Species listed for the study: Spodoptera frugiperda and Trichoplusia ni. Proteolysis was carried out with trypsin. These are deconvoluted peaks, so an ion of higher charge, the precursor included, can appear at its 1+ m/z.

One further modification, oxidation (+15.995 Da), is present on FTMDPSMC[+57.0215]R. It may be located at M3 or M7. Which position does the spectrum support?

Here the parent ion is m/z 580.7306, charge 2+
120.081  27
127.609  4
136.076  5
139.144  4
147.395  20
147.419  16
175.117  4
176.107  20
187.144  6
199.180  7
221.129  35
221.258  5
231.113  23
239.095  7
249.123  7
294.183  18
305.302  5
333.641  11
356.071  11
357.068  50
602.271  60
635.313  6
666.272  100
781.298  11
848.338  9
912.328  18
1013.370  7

What is seen for y5²⁺ at 333.641, y5 at 666.272 and y6 at 781.298 fits M7 and does not fit M3. The residue carrying it is M7: FTMDPSM[+15.9949]C[+57.0215]R.

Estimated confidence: 0.99
Peak identities: 120.081 imm. F, 175.117 y1, 221.129 a2, 231.113 b2-H2O, 249.123 b2, 333.641 y5²⁺, 602.271 y5-CH4SO, 666.272 y5, 781.298 y6, 848.338 y7-CH4SO, 912.328 y7, 1013.370 y8